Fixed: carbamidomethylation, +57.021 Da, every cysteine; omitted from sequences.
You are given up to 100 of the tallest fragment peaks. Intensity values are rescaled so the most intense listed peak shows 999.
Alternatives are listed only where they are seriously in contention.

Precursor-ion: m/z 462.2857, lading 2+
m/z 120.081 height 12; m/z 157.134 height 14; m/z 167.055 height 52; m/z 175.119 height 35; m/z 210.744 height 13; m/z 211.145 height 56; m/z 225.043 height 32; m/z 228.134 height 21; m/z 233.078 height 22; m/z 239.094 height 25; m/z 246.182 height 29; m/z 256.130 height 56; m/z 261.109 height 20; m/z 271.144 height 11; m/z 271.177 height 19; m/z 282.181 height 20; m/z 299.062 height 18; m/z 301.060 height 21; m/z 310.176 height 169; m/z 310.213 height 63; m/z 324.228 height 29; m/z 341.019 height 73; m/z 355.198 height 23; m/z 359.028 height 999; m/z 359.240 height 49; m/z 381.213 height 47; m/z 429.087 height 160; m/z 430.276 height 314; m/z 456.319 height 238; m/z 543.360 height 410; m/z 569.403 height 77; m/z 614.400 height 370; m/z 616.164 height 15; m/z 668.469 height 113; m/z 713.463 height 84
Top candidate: (pyro)-QVVALAALR
Match probability: 0.99
Competing matches: none in contention
Molecular formula: C42H74N12O11; Theoretical neutral mass: 922.5600 Da; Error: -3.4 ppm; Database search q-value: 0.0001; Observed mass: 922.557 Da; Stretches of unproven order: Q1-V2, A7-L8
Peak identities: 543.360 y5, 614.400 y6, 430.276 y4, 310.176 b3, 713.463 y7, 359.240 y3, 381.213 b4, 175.119 y1, 282.181 a3, 271.177 y2-17

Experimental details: In terms of species, the sample is from Chlamydomonas reinhardtii. Recorded for this sample: material: cells, membrane-enriched pellet; treatment: control (UV-B blocked); time: 16 h; medium: High Salt Medium. Enzyme used for proteolysis: trypsin. Mass spectrometer: Q Exactive HF.